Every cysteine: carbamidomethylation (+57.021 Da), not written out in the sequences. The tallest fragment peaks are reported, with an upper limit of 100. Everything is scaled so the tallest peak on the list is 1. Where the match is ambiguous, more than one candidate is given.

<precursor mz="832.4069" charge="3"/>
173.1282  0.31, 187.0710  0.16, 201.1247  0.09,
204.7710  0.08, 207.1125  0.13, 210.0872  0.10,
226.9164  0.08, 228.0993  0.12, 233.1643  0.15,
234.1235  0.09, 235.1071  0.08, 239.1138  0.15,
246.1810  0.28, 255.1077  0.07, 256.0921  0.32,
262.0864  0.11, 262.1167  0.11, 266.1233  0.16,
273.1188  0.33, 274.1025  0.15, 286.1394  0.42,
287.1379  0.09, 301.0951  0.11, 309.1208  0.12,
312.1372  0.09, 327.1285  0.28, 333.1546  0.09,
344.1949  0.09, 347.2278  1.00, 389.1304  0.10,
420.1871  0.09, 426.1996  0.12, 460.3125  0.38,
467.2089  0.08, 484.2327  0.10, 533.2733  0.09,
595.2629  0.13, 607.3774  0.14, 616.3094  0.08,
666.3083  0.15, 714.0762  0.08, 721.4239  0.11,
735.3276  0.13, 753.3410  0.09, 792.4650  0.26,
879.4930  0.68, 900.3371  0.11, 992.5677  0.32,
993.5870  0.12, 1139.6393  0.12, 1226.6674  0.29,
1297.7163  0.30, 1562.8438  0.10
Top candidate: VADGTCPMTHQASFLSANFLTVK
ID confidence: 99%
Chemical formula: C109H171N29O34S2
Monoisotopic mass: 2494.1985 Da
Precursor mass error: +0.2 ppm
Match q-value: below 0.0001
Precursor neutral mass: 2494.199 Da
Matched peaks:
internal LS-CO	173.13
internal AD	187.07
internal LS	201.12
internal SF-CO	207.11
internal NF-CO	234.12
internal SF	235.11
internal TH	239.11
y2	246.18
internal SAN-H2O	255.11
internal DGT-H2O	256.09
internal TC	262.09
internal NF	262.12
internal HQ	266.12
internal SAN	273.12
internal DGT	274.10
b3	286.14
internal ANF	333.15
y3	347.23
internal CPM	389.13
internal SANF	420.19
b5-H2O	426.20
y4	460.31
internal PMTH	467.21
internal PMTHQ	595.26
y5	607.38
y6	721.42
y7	792.47
y8	879.49
y9	992.57
y10	1139.64
y11	1226.67
y12	1297.72
y14	1562.84

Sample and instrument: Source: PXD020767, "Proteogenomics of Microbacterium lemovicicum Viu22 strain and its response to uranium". Species: Microbacterium sp. LEw-1055. The sample: strain: Viu22. Digestion was done with trypsin. Note that the instrument was Q Exactive HF.